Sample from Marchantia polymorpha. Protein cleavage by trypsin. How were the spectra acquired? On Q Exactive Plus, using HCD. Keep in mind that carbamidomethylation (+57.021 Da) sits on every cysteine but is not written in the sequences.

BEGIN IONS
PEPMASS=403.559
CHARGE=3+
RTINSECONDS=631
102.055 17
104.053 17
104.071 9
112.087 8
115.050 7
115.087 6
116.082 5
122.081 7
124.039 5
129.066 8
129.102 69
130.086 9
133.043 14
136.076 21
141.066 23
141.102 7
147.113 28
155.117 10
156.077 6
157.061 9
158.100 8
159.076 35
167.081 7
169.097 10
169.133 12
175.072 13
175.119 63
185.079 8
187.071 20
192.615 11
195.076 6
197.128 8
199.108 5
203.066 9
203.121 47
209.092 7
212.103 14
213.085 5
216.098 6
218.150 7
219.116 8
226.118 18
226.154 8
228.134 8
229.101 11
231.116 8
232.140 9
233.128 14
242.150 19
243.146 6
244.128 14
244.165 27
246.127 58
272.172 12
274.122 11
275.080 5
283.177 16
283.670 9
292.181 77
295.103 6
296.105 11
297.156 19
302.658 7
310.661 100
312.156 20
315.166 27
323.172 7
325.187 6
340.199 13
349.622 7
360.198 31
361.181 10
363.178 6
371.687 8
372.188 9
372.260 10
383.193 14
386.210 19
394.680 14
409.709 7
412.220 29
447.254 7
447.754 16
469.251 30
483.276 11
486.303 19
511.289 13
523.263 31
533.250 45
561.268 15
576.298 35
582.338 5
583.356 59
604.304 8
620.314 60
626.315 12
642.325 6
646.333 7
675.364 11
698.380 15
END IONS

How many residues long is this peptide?
Its length is 11 residues.

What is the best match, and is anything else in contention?
DKAPVDPNKPK (0.99)

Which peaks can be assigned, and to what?
m/z 129.102: y1-H2O
m/z 130.086: y1-NH3
m/z 147.113: y1
m/z 226.118: b2-H2O
m/z 226.154: y2-H2O
m/z 244.128: b2
m/z 244.165: y2
m/z 283.670: y5-NH3++
m/z 292.181: y5++
m/z 297.156: b3-H2O
m/z 312.156: int(PVD)
m/z 315.166: b3
m/z 340.199: int(PNK)
m/z 372.260: y3
m/z 383.193: int(APVD)
m/z 412.220: b4
m/z 447.754: y8++
m/z 483.276: y9++
m/z 486.303: y4
m/z 511.289: b5
m/z 583.356: y5
m/z 626.315: b6
m/z 698.380: y6

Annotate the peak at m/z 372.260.
It is y3 at m/z 372.260: the last 3 residues (KPK), charge 1+.

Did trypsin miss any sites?
1, located after K2.

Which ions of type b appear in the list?
b2, b3, b4, b5 and b6.